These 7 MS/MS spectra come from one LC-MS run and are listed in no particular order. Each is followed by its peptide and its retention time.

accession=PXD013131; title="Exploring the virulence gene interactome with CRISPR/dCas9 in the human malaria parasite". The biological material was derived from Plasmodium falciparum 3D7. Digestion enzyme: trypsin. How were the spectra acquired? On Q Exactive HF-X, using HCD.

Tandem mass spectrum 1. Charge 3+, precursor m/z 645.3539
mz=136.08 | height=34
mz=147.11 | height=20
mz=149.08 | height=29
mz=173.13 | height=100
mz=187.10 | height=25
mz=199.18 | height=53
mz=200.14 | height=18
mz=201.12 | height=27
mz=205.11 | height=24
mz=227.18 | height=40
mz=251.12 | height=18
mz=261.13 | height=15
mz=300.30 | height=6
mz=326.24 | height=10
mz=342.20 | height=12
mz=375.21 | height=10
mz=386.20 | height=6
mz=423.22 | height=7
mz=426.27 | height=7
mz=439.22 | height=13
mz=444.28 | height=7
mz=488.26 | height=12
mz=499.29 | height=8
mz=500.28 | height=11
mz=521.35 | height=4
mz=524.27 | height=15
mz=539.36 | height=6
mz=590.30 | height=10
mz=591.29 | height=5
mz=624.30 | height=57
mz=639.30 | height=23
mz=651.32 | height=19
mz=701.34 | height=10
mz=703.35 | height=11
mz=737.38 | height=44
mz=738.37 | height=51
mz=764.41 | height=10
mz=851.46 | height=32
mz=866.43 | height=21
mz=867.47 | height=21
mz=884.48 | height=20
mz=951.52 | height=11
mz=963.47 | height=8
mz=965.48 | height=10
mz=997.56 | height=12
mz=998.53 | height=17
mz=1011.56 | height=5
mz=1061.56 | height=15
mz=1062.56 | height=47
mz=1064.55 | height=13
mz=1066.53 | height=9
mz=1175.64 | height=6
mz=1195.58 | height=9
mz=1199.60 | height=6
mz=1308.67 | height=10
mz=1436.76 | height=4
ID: SIPSIKLEDTIIGQYEK, very strong, 99%
Marked peaks:
mz=136.08 | height=34 | assignment=Imm-Y
mz=147.11 | height=20 | assignment=y1
mz=149.08 | height=29 | assignment=none
mz=173.13 | height=100 | assignment=a2
mz=187.10 | height=25 | assignment=none
mz=199.18 | height=53 | assignment=none
mz=200.14 | height=18 | assignment=none
mz=201.12 | height=27 | assignment=b2
mz=205.11 | height=24 | assignment=none
mz=227.18 | height=40 | assignment=none
mz=251.12 | height=18 | assignment=none
mz=261.13 | height=15 | assignment=none
mz=300.30 | height=6 | assignment=none
mz=326.24 | height=10 | assignment=none
mz=342.20 | height=12 | assignment=none
mz=375.21 | height=10 | assignment=none
mz=386.20 | height=6 | assignment=none
mz=423.22 | height=7 | assignment=none
mz=426.27 | height=7 | assignment=int PSIK
mz=439.22 | height=13 | assignment=y3
mz=444.28 | height=7 | assignment=none
mz=488.26 | height=12 | assignment=none
mz=499.29 | height=8 | assignment=none
mz=500.28 | height=11 | assignment=none
mz=521.35 | height=4 | assignment=none
mz=524.27 | height=15 | assignment=none
mz=539.36 | height=6 | assignment=int PSIKL
mz=590.30 | height=10 | assignment=none
mz=591.29 | height=5 | assignment=none
mz=624.30 | height=57 | assignment=y5
mz=639.30 | height=23 | assignment=none
mz=651.32 | height=19 | assignment=none
mz=701.34 | height=10 | assignment=none
mz=703.35 | height=11 | assignment=none
mz=737.38 | height=44 | assignment=y6
mz=738.37 | height=51 | assignment=none
mz=764.41 | height=10 | assignment=none
mz=851.46 | height=32 | assignment=none
mz=866.43 | height=21 | assignment=none
mz=867.47 | height=21 | assignment=y15^2+
mz=884.48 | height=20 | assignment=none
mz=951.52 | height=11 | assignment=y8
mz=963.47 | height=8 | assignment=none
mz=965.48 | height=10 | assignment=none
mz=997.56 | height=12 | assignment=none
mz=998.53 | height=17 | assignment=none
mz=1011.56 | height=5 | assignment=none
mz=1061.56 | height=15 | assignment=none
mz=1062.56 | height=47 | assignment=none
mz=1064.55 | height=13 | assignment=none
mz=1066.53 | height=9 | assignment=y9
mz=1175.64 | height=6 | assignment=none
mz=1195.58 | height=9 | assignment=y10
mz=1199.60 | height=6 | assignment=none
mz=1308.67 | height=10 | assignment=y11
mz=1436.76 | height=4 | assignment=y12
Eluted at 69.4 min

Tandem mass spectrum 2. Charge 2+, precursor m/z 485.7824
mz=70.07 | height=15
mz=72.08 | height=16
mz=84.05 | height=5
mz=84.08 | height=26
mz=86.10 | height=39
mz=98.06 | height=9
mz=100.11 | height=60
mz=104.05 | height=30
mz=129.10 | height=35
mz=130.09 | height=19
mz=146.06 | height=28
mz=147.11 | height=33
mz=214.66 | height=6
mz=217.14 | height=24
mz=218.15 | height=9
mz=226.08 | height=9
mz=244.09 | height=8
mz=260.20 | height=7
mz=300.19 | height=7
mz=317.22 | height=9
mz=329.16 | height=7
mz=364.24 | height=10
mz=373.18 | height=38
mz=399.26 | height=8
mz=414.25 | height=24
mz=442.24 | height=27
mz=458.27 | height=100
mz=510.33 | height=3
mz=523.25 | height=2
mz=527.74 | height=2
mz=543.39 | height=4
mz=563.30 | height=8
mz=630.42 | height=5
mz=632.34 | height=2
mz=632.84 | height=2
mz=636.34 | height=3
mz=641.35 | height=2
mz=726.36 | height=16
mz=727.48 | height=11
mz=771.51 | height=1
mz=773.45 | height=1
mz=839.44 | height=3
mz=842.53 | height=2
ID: QDPSLIVAK, very strong, 99%
Marked peaks:
mz=70.07 | height=15 | assignment=Imm-P
mz=72.08 | height=16 | assignment=Imm-V
mz=84.05 | height=5 | assignment=Imm-Q-17
mz=84.08 | height=26 | assignment=Imm-K-17
mz=86.10 | height=39 | assignment=Imm-L/I
mz=98.06 | height=9 | assignment=none
mz=100.11 | height=60 | assignment=none
mz=104.05 | height=30 | assignment=none
mz=129.10 | height=35 | assignment=y1-18
mz=130.09 | height=19 | assignment=y1-17
mz=146.06 | height=28 | assignment=none
mz=147.11 | height=33 | assignment=y1
mz=214.66 | height=6 | assignment=none
mz=217.14 | height=24 | assignment=none
mz=218.15 | height=9 | assignment=y2
mz=226.08 | height=9 | assignment=b2-18
mz=244.09 | height=8 | assignment=b2
mz=260.20 | height=7 | assignment=none
mz=300.19 | height=7 | assignment=y3-17
mz=317.22 | height=9 | assignment=y3
mz=329.16 | height=7 | assignment=none
mz=364.24 | height=10 | assignment=y7^2+
mz=373.18 | height=38 | assignment=none
mz=399.26 | height=8 | assignment=none
mz=414.25 | height=24 | assignment=none
mz=442.24 | height=27 | assignment=none
mz=458.27 | height=100 | assignment=none
mz=510.33 | height=3 | assignment=int PSLIV
mz=523.25 | height=2 | assignment=b5-18
mz=527.74 | height=2 | assignment=none
mz=543.39 | height=4 | assignment=y5
mz=563.30 | height=8 | assignment=none
mz=630.42 | height=5 | assignment=y6
mz=632.34 | height=2 | assignment=none
mz=632.84 | height=2 | assignment=none
mz=636.34 | height=3 | assignment=b6-18
mz=641.35 | height=2 | assignment=none
mz=726.36 | height=16 | assignment=none
mz=727.48 | height=11 | assignment=y7
mz=771.51 | height=1 | assignment=none
mz=773.45 | height=1 | assignment=none
mz=839.44 | height=3 | assignment=none
mz=842.53 | height=2 | assignment=none
Eluted at 39.7 min

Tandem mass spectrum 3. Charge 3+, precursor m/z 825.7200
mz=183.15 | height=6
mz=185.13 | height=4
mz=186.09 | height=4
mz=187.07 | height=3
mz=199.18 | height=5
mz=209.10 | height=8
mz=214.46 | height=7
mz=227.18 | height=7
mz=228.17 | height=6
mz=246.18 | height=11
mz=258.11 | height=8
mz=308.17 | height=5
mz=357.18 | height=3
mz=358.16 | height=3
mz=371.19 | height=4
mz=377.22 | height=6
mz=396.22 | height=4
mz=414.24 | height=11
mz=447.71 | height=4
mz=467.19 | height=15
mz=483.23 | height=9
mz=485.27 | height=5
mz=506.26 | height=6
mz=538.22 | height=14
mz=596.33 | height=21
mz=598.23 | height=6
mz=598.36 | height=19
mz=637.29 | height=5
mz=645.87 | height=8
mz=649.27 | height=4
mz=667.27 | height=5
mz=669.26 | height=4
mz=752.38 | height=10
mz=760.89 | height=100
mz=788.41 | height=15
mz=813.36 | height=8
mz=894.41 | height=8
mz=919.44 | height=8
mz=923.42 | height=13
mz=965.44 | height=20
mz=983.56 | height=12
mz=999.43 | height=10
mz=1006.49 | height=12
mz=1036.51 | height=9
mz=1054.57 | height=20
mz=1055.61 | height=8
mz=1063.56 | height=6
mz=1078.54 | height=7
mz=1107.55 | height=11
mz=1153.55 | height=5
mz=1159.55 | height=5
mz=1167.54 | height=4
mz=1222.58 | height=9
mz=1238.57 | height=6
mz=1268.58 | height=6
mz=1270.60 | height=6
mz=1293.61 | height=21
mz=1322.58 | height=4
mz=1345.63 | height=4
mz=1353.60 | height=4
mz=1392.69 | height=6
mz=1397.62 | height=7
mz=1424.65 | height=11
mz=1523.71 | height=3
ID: AHNEQSLNALEDFSDGQIEMKV, very strong, 99%
Marked peaks:
mz=183.15 | height=6 | assignment=none
mz=185.13 | height=4 | assignment=none
mz=186.09 | height=4 | assignment=none
mz=187.07 | height=3 | assignment=none
mz=199.18 | height=5 | assignment=none
mz=209.10 | height=8 | assignment=b2
mz=214.46 | height=7 | assignment=none
mz=227.18 | height=7 | assignment=none
mz=228.17 | height=6 | assignment=y2-18
mz=246.18 | height=11 | assignment=y2
mz=258.11 | height=8 | assignment=none
mz=308.17 | height=5 | assignment=none
mz=357.18 | height=3 | assignment=none
mz=358.16 | height=3 | assignment=int LED
mz=371.19 | height=4 | assignment=int QIE
mz=377.22 | height=6 | assignment=y3
mz=396.22 | height=4 | assignment=none
mz=414.24 | height=11 | assignment=none
mz=447.71 | height=4 | assignment=b8^2+
mz=467.19 | height=15 | assignment=none
mz=483.23 | height=9 | assignment=b9^2+
mz=485.27 | height=5 | assignment=none
mz=506.26 | height=6 | assignment=y4
mz=538.22 | height=14 | assignment=none
mz=596.33 | height=21 | assignment=none
mz=598.23 | height=6 | assignment=none
mz=598.36 | height=19 | assignment=none
mz=637.29 | height=5 | assignment=none
mz=645.87 | height=8 | assignment=none
mz=649.27 | height=4 | assignment=b6-18
mz=667.27 | height=5 | assignment=b6
mz=669.26 | height=4 | assignment=none
mz=752.38 | height=10 | assignment=none
mz=760.89 | height=100 | assignment=none
mz=788.41 | height=15 | assignment=none
mz=813.36 | height=8 | assignment=none
mz=894.41 | height=8 | assignment=b8
mz=919.44 | height=8 | assignment=y8
mz=923.42 | height=13 | assignment=none
mz=965.44 | height=20 | assignment=b9
mz=983.56 | height=12 | assignment=none
mz=999.43 | height=10 | assignment=none
mz=1006.49 | height=12 | assignment=y9
mz=1036.51 | height=9 | assignment=none
mz=1054.57 | height=20 | assignment=none
mz=1055.61 | height=8 | assignment=none
mz=1063.56 | height=6 | assignment=none
mz=1078.54 | height=7 | assignment=b10
mz=1107.55 | height=11 | assignment=none
mz=1153.55 | height=5 | assignment=y10
mz=1159.55 | height=5 | assignment=none
mz=1167.54 | height=4 | assignment=none
mz=1222.58 | height=9 | assignment=none
mz=1238.57 | height=6 | assignment=none
mz=1268.58 | height=6 | assignment=y11
mz=1270.60 | height=6 | assignment=none
mz=1293.61 | height=21 | assignment=none
mz=1322.58 | height=4 | assignment=b12
mz=1345.63 | height=4 | assignment=none
mz=1353.60 | height=4 | assignment=none
mz=1392.69 | height=6 | assignment=none
mz=1397.62 | height=7 | assignment=y12
mz=1424.65 | height=11 | assignment=none
mz=1523.71 | height=3 | assignment=none
Eluted at 72.0 min

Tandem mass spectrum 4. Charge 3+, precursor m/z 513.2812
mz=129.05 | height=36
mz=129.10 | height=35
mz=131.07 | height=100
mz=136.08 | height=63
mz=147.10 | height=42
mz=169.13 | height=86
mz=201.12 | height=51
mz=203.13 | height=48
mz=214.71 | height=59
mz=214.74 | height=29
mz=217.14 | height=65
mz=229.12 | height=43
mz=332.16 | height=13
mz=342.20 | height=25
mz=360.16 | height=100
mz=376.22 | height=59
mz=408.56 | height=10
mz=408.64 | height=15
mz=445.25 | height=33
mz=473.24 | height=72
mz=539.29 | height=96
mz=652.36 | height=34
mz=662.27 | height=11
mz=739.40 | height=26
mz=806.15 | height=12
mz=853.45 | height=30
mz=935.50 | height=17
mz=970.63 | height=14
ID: LMDIIVNSLYTQK, very strong, 98%
Marked peaks:
mz=129.05 | height=36 | assignment=none
mz=129.10 | height=35 | assignment=y1-18
mz=131.07 | height=100 | assignment=none
mz=136.08 | height=63 | assignment=Imm-Y
mz=147.10 | height=42 | assignment=none
mz=169.13 | height=86 | assignment=none
mz=201.12 | height=51 | assignment=int SL
mz=203.13 | height=48 | assignment=none
mz=214.71 | height=59 | assignment=none
mz=214.74 | height=29 | assignment=none
mz=217.14 | height=65 | assignment=a2
mz=229.12 | height=43 | assignment=int DI
mz=332.16 | height=13 | assignment=a3
mz=342.20 | height=25 | assignment=int DII
mz=360.16 | height=100 | assignment=b3
mz=376.22 | height=59 | assignment=y3
mz=408.56 | height=10 | assignment=none
mz=408.64 | height=15 | assignment=none
mz=445.25 | height=33 | assignment=a4
mz=473.24 | height=72 | assignment=b4
mz=539.29 | height=96 | assignment=y4
mz=652.36 | height=34 | assignment=y5
mz=662.27 | height=11 | assignment=none
mz=739.40 | height=26 | assignment=y6
mz=806.15 | height=12 | assignment=none
mz=853.45 | height=30 | assignment=y7
mz=935.50 | height=17 | assignment=none
mz=970.63 | height=14 | assignment=none
Eluted at 77.9 min

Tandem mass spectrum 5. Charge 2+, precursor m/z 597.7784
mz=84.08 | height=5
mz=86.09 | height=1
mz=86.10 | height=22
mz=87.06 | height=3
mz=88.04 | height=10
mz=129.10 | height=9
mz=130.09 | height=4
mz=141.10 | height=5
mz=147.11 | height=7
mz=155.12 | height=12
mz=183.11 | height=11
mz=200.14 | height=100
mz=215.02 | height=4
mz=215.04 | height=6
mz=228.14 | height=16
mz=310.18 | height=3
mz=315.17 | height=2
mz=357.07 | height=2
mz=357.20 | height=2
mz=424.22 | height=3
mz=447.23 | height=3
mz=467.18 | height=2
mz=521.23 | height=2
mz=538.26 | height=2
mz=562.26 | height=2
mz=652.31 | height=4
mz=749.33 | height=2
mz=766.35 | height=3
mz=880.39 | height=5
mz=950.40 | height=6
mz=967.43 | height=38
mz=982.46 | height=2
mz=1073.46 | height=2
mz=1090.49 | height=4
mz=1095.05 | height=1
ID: NISNNNNNYK, very strong, 99%
Marked peaks:
mz=84.08 | height=5 | assignment=Imm-K-17
mz=86.09 | height=1 | assignment=none
mz=86.10 | height=22 | assignment=Imm-L/I
mz=87.06 | height=3 | assignment=a1
mz=88.04 | height=10 | assignment=none
mz=129.10 | height=9 | assignment=y1-18
mz=130.09 | height=4 | assignment=y1-17
mz=141.10 | height=5 | assignment=none
mz=147.11 | height=7 | assignment=y1
mz=155.12 | height=12 | assignment=none
mz=183.11 | height=11 | assignment=none
mz=200.14 | height=100 | assignment=a2
mz=215.02 | height=4 | assignment=none
mz=215.04 | height=6 | assignment=none
mz=228.14 | height=16 | assignment=b2
mz=310.18 | height=3 | assignment=y2
mz=315.17 | height=2 | assignment=b3
mz=357.07 | height=2 | assignment=none
mz=357.20 | height=2 | assignment=none
mz=424.22 | height=3 | assignment=y3
mz=447.23 | height=3 | assignment=none
mz=467.18 | height=2 | assignment=none
mz=521.23 | height=2 | assignment=y4-17
mz=538.26 | height=2 | assignment=y4
mz=562.26 | height=2 | assignment=none
mz=652.31 | height=4 | assignment=y5
mz=749.33 | height=2 | assignment=y6-17
mz=766.35 | height=3 | assignment=y6
mz=880.39 | height=5 | assignment=y7
mz=950.40 | height=6 | assignment=y8-17
mz=967.43 | height=38 | assignment=y8
mz=982.46 | height=2 | assignment=none
mz=1073.46 | height=2 | assignment=none
mz=1090.49 | height=4 | assignment=none
mz=1095.05 | height=1 | assignment=none
Eluted at 18.9 min

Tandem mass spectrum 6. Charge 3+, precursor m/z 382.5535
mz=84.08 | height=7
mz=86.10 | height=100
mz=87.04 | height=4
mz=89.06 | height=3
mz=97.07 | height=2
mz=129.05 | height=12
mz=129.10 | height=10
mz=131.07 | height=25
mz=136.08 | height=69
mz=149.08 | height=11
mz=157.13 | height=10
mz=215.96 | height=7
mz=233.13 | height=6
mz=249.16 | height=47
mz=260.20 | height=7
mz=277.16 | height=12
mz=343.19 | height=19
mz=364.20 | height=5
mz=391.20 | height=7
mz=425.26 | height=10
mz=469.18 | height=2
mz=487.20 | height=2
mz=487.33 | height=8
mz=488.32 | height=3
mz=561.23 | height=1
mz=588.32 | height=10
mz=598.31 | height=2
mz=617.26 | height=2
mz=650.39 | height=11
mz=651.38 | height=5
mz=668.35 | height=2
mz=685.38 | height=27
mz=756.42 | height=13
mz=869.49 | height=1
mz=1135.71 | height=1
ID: IYIAPYHLR, very strong, 99%
Marked peaks:
mz=84.08 | height=7 | assignment=none
mz=86.10 | height=100 | assignment=Imm-L/I
mz=87.04 | height=4 | assignment=none
mz=89.06 | height=3 | assignment=none
mz=97.07 | height=2 | assignment=none
mz=129.05 | height=12 | assignment=none
mz=129.10 | height=10 | assignment=none
mz=131.07 | height=25 | assignment=none
mz=136.08 | height=69 | assignment=Imm-Y
mz=149.08 | height=11 | assignment=none
mz=157.13 | height=10 | assignment=none
mz=215.96 | height=7 | assignment=none
mz=233.13 | height=6 | assignment=none
mz=249.16 | height=47 | assignment=a2
mz=260.20 | height=7 | assignment=none
mz=277.16 | height=12 | assignment=b2
mz=343.19 | height=19 | assignment=y5^2+
mz=364.20 | height=5 | assignment=none
mz=391.20 | height=7 | assignment=none
mz=425.26 | height=10 | assignment=y3
mz=469.18 | height=2 | assignment=none
mz=487.20 | height=2 | assignment=none
mz=487.33 | height=8 | assignment=none
mz=488.32 | height=3 | assignment=none
mz=561.23 | height=1 | assignment=none
mz=588.32 | height=10 | assignment=y4
mz=598.31 | height=2 | assignment=none
mz=617.26 | height=2 | assignment=none
mz=650.39 | height=11 | assignment=none
mz=651.38 | height=5 | assignment=none
mz=668.35 | height=2 | assignment=y5-17
mz=685.38 | height=27 | assignment=y5
mz=756.42 | height=13 | assignment=y6
mz=869.49 | height=1 | assignment=y7
mz=1135.71 | height=1 | assignment=none
Eluted at 43.8 min

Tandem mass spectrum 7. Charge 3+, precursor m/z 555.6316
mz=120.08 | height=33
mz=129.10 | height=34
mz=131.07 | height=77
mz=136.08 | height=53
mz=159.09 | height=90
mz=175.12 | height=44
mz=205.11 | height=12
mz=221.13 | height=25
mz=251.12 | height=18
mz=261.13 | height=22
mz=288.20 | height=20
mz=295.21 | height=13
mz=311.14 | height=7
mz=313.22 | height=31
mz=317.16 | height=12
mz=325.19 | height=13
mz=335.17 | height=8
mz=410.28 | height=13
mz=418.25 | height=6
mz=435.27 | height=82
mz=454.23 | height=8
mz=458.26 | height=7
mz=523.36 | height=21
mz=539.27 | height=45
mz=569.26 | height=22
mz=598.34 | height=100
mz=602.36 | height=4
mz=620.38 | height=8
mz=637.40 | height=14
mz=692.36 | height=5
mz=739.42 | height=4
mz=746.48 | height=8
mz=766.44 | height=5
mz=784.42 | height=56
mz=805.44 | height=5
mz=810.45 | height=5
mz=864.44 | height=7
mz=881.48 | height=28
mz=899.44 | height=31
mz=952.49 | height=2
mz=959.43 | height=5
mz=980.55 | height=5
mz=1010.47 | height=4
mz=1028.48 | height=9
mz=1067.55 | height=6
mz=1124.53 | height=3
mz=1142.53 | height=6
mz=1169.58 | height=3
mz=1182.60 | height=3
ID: KLAPLNEDWYFIR, very strong, 99%
Marked peaks:
mz=120.08 | height=33 | assignment=Imm-F
mz=129.10 | height=34 | assignment=none
mz=131.07 | height=77 | assignment=none
mz=136.08 | height=53 | assignment=Imm-Y
mz=159.09 | height=90 | assignment=Imm-W
mz=175.12 | height=44 | assignment=y1
mz=205.11 | height=12 | assignment=none
mz=221.13 | height=25 | assignment=none
mz=251.12 | height=18 | assignment=none
mz=261.13 | height=22 | assignment=none
mz=288.20 | height=20 | assignment=y2
mz=295.21 | height=13 | assignment=b3-18
mz=311.14 | height=7 | assignment=int YF
mz=313.22 | height=31 | assignment=b3
mz=317.16 | height=12 | assignment=none
mz=325.19 | height=13 | assignment=int PLN
mz=335.17 | height=8 | assignment=none
mz=410.28 | height=13 | assignment=b4
mz=418.25 | height=6 | assignment=y3-17
mz=435.27 | height=82 | assignment=y3
mz=454.23 | height=8 | assignment=int PLNE
mz=458.26 | height=7 | assignment=none
mz=523.36 | height=21 | assignment=b5
mz=539.27 | height=45 | assignment=none
mz=569.26 | height=22 | assignment=int PLNED
mz=598.34 | height=100 | assignment=y4
mz=602.36 | height=4 | assignment=none
mz=620.38 | height=8 | assignment=b6-17
mz=637.40 | height=14 | assignment=b6
mz=692.36 | height=5 | assignment=none
mz=739.42 | height=4 | assignment=none
mz=746.48 | height=8 | assignment=none
mz=766.44 | height=5 | assignment=b7
mz=784.42 | height=56 | assignment=y5
mz=805.44 | height=5 | assignment=none
mz=810.45 | height=5 | assignment=none
mz=864.44 | height=7 | assignment=b8-17
mz=881.48 | height=28 | assignment=b8
mz=899.44 | height=31 | assignment=y6
mz=952.49 | height=2 | assignment=none
mz=959.43 | height=5 | assignment=none
mz=980.55 | height=5 | assignment=none
mz=1010.47 | height=4 | assignment=y7-18
mz=1028.48 | height=9 | assignment=y7
mz=1067.55 | height=6 | assignment=b9
mz=1124.53 | height=3 | assignment=y8-18
mz=1142.53 | height=6 | assignment=y8
mz=1169.58 | height=3 | assignment=none
mz=1182.60 | height=3 | assignment=none
Eluted at 69.3 min